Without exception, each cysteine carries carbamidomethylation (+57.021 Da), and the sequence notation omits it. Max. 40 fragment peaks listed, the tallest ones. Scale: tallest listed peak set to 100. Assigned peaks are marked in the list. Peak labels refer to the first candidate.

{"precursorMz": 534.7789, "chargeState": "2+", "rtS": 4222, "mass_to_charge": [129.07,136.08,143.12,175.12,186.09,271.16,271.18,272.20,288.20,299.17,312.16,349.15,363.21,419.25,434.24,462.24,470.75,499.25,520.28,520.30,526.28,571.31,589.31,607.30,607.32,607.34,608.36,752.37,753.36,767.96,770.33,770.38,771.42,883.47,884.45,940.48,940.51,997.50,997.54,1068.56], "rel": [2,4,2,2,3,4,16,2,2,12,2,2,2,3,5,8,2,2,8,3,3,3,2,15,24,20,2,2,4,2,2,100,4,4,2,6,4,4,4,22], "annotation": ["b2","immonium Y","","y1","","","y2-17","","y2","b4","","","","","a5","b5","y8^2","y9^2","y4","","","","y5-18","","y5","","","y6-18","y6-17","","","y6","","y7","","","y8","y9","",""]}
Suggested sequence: AGGLYSTMLR - 0.99
Modifications: none
Elemental formula: C46H77N13O14S
Monoisotopic mass: 1067.5434 Da
Precursor error: -0.1 ppm
Share of listed intensity explained: 66%
Cleavages seen: 8 of 9
Protein: ATP binding cassette subfamily B MDR TAP (D915_007681, A0A4E0R4E4)
Protein's organism: Fasciola hepatica
Measured neutral mass: 1067.543 Da

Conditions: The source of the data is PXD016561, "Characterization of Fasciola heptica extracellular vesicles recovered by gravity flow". Sampled organism(s): Fasciola hepatica. Sample details: material: extracellular vesicles from excretory-secretory products; time: adult stage, 5 h culture; extract: gravity flow dialysis isolation. Digested with trypsin.